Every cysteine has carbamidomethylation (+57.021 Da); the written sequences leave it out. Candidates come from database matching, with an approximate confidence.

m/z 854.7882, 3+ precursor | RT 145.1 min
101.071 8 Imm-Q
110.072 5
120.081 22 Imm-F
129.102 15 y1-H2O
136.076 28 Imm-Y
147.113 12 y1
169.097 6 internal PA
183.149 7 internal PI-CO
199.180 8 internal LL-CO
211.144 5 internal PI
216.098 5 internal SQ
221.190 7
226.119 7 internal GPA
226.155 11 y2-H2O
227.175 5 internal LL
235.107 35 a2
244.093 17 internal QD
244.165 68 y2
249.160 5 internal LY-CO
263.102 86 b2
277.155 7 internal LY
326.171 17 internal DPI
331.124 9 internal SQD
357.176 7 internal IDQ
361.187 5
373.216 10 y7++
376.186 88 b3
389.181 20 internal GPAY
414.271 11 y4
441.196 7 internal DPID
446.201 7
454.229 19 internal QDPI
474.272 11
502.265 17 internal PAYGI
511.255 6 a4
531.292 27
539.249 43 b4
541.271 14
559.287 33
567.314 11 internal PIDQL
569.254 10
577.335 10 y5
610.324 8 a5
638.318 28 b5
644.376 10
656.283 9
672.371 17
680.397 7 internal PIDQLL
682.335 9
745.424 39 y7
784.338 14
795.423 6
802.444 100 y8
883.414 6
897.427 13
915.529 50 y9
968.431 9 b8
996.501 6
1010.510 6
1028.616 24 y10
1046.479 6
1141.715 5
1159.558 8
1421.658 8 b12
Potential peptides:
* DFLYVSQDPIDQLLLGPAYGIPK	firm, 99%
Modifications: none
Molecular formula: C121H184N26O35
Precursor mass error: +0.4 ppm
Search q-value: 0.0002
Protein: acetyl-CoA C-acyltransferase (AaeL_AAEL002296, A0A1S4F1C3)
Residues: 330-352
Taxon: Aedes aegypti
Measured neutral mass: 2561.343 Da
Residues whose order the peaks leave open: D1-F2, S6-D8, P9-Q12, P17-A18, G20-I21

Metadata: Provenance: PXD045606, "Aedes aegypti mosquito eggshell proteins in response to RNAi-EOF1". The sample is from Aedes aegypti aegypti. Aedes aegypti females were injected with dsRNA against eggshell organizing factor 1 (EOF1) or a firefly luciferase control, then blood fed. Eggshells from mature follicles were isolated and their proteins compared by proteomics to find proteins changed by EOF1 knockdown. Recorded for this sample: material: eggshell from mature ovarian follicles; extract: 6 M guanidine hydrochloride extraction, gel band; time: 4 days after blood meal. The peptides come from proteins digested with trypsin. MS/MS acquired on Q Exactive Plus.